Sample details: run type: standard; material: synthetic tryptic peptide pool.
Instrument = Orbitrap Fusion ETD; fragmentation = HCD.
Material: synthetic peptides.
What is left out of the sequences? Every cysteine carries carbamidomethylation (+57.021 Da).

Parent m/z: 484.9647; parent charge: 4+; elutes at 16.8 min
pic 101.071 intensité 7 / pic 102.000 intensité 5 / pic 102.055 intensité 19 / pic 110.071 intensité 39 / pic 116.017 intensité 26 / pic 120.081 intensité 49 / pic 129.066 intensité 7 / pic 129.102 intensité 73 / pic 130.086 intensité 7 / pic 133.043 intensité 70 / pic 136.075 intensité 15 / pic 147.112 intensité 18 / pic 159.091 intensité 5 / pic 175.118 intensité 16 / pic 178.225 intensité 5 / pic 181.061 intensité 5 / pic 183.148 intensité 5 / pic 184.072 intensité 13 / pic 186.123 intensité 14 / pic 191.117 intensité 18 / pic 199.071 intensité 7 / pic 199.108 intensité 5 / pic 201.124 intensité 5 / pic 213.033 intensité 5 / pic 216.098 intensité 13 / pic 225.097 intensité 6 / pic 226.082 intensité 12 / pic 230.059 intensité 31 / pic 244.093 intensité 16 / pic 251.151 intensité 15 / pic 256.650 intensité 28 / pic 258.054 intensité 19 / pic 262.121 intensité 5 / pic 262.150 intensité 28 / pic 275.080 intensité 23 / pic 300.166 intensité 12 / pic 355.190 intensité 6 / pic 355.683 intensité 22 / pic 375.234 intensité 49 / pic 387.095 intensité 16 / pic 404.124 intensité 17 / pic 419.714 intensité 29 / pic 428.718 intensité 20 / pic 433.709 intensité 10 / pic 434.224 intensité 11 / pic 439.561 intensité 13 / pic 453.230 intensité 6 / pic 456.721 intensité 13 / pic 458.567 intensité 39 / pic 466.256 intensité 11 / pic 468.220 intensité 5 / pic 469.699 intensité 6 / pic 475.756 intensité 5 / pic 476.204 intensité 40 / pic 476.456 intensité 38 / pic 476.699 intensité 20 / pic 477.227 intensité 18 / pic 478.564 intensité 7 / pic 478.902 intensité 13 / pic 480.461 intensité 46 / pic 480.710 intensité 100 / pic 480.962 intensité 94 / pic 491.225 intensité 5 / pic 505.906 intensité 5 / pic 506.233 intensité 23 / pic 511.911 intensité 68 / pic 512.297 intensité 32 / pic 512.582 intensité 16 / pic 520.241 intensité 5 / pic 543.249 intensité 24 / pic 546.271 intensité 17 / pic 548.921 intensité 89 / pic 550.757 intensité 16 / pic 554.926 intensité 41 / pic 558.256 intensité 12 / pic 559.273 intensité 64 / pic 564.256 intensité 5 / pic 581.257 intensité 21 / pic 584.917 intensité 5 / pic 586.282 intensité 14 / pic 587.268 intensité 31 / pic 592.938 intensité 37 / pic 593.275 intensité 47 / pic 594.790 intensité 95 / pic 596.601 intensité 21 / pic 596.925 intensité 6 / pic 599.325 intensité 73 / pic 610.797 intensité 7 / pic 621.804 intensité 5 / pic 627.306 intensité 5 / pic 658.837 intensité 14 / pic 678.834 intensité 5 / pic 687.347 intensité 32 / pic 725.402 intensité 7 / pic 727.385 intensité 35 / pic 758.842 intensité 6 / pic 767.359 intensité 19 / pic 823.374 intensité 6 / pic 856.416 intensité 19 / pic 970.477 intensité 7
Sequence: CNECGKAFNEQSHLSR
ID confidence: very strong
Also possible: none
Modified residues: only the fixed ones | Chemical formula: C77H121N27O28S2 | Share of listed intensity explained: 65% | Backbone bonds with an ion: 14 of 15 | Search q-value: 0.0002
Assignments: 480.71 [p-NH3 4+]; 594.79 [y10 2+]; 480.96 [p-NH3 4+ isotope]; 599.33 [y5]; 133.04 [a1]; 511.91 [y13 3+]; 559.27 [y9 2+]; 120.08 [imm(F)]; 375.23 [y3]; 593.28 [y15 3+ isotope]; 480.46 [p-H2O 4+]; 554.93 [y14 3+]; 110.07 [imm(H)]; 458.57 [y12 3+]; 592.94 [y15 3+]; 727.39 [y6]; 687.35 [y12 2+]; 512.30 [y4]; 419.71 [y7-H2O 2+]; 262.15 [y2]; 256.65 [y4 2+]; 275.08 [b2]; 355.68 [y6-NH3 2+]; 428.72 [y7 2+]; 102.06 [imm(E)]; 767.36 [y13 2+]; 258.05 [b2-NH3]; 477.23 [y8-NH3 2+]; 404.12 [b3]; 244.09 [internal NE]; 550.76 [y9-NH3 2+]; 387.10 [b3-NH3]; 175.12 [y1]; 251.15 [internal HL]; 186.12 [internal GK]; 586.28 [y10-NH3 2+]; 658.84 [y11 2+]; 439.56 [y11 3+]; 216.10 [internal QS]; 226.08 [internal NE-H2O]; 300.17 [y5 2+]; 101.07 [imm(Q)]; 823.37 [y14-NH3 2+]; 225.10 [internal SH]; 355.19 [y6-H2O 2+]; 678.83 [y12-NH3 2+]; 262.12 [internal FN]; 201.12 [internal LS]